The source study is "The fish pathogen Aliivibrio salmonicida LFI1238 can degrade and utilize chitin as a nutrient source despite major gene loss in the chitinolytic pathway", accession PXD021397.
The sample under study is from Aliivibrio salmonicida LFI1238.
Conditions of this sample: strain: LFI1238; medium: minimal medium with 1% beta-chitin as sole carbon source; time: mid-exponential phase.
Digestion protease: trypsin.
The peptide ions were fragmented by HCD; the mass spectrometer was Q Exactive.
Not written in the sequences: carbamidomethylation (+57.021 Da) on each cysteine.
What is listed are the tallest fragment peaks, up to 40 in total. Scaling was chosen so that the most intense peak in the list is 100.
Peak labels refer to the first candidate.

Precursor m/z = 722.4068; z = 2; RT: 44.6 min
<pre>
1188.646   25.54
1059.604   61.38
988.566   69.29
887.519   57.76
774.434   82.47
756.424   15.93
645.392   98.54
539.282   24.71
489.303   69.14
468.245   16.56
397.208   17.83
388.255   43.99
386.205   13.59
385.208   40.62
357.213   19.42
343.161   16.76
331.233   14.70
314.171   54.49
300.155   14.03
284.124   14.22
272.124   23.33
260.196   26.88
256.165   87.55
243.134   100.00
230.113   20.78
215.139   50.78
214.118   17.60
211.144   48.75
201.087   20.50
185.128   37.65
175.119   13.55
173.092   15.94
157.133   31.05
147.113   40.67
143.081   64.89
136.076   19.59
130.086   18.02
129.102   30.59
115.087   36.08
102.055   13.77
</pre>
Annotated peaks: 102.055 -> Imm-E; 115.087 -> a2; 129.102 -> y1-H2O; 130.086 -> y1-NH3; 143.081 -> b2; 147.113 -> y1; 157.133 -> internal AL-CO; 173.092 -> internal AT; 185.128 -> internal AL; 201.087 -> internal EA; 215.139 -> internal TL; 230.113 -> internal TGA; 243.134 -> internal LE; 256.165 -> b3; 260.196 -> y2; 300.155 -> internal LEG; 314.171 -> internal ALE; 331.233 -> y3; 357.213 -> a4; 385.208 -> b4; 388.255 -> y4; 489.303 -> y5; 539.282 -> b6-H2O; 645.392 -> y7; 756.424 -> y8-H2O; 774.434 -> y8; 887.519 -> y9; 988.566 -> y10; 1059.604 -> y11; 1188.646 -> y12
Peptide candidates:
* AALEATLEGVTGALK, probability 0.99
PTMs: none
Mass error: +0.7 ppm
Explained intensity: 86%
Backbone bonds with an ion: 12 of 14
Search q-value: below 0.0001
Protein match: DNA-binding protein HU-alpha (hupA, B6ENB2)
Protein positions: 23-37
Precursor neutral mass: 1442.799 Da
Order not fixed by the main ion series: G9-V10